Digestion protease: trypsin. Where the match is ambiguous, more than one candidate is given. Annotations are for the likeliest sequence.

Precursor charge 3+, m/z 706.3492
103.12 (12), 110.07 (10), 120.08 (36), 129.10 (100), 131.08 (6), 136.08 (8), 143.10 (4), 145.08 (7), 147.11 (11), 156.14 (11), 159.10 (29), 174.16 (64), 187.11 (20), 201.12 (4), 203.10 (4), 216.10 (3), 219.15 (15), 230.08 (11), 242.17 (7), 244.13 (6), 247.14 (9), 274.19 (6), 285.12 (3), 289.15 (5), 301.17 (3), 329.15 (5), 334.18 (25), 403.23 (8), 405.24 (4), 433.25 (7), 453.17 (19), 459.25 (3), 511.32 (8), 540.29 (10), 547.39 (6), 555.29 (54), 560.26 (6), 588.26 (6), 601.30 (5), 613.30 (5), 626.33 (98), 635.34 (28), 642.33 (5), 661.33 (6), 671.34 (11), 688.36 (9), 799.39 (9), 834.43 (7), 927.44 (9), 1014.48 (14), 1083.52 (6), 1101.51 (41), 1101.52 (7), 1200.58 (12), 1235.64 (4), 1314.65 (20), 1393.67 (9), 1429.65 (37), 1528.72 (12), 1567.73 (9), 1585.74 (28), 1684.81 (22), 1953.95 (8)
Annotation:
- y2, 274.19
- y3, 403.23
- y4, 540.29
- y6, 799.39
- y7, 927.44
- y8, 1014.48
- y9, 1101.51
- y10, 1200.58
- y12, 1429.65
- y13, 1528.72
- y14, 1585.74
- y15, 1684.81
- b2, 187.11
- b3, 334.18
- b4, 433.25
- y14-H2O, 1567.73
- int. VDN, 329.15
- immonium H, 110.07
- immonium F, 120.08
Rank 1: SVFVVGVDNVSSQQMHEVR
Estimated confidence: 0.90
Modifications: none
Molecular formula: C90H145N27O30S
Error: -5.4 ppm
Matched intensity: 33%
Precursor neutral mass: 2116.026 Da